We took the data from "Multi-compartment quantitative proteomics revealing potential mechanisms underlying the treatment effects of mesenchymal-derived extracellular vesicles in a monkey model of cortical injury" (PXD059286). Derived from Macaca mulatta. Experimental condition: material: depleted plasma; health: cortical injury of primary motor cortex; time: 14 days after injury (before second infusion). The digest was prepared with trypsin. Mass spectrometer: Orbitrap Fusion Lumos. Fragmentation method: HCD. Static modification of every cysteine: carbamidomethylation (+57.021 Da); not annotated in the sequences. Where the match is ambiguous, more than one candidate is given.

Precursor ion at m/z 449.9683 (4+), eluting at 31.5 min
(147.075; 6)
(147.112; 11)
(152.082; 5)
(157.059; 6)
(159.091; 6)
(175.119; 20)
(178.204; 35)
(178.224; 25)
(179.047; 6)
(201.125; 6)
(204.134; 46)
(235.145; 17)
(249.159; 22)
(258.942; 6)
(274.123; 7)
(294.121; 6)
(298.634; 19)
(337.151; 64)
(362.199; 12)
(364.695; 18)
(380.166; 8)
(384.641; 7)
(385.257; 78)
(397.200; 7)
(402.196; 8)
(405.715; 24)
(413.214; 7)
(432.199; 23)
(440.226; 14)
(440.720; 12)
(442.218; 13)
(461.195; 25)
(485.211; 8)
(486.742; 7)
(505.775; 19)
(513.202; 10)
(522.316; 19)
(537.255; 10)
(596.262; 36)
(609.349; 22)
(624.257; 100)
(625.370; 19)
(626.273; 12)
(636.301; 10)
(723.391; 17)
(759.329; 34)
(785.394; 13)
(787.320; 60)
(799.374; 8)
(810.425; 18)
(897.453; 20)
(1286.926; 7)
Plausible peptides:
1) CRSGYYLSSNSHPLR - confident
Modifications: only the fixed ones; Molecular formula: C76H117N25O24S; Theoretical neutral mass: 1795.8424 Da; Backbone bonds with an ion: 10 of 14; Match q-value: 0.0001
Fragment annotation: b5 = 624.257 | y3 = 385.257 | b6 = 787.320 | a5 = 596.262 | a6 = 759.329 | b4 = 461.195 | y7++ = 405.715 | y5 = 609.349 | y8 = 897.453 | y1 = 175.119 | y9++ = 505.775 | y4 = 522.316 | y7 = 810.425 | y6 = 723.391 | y8-H2O++ = 440.226 | y8-NH3++ = 440.720 | y6++ = 362.199 | int. LSSN = 402.196 | y7-NH3++ = 397.200 | int. LS = 201.125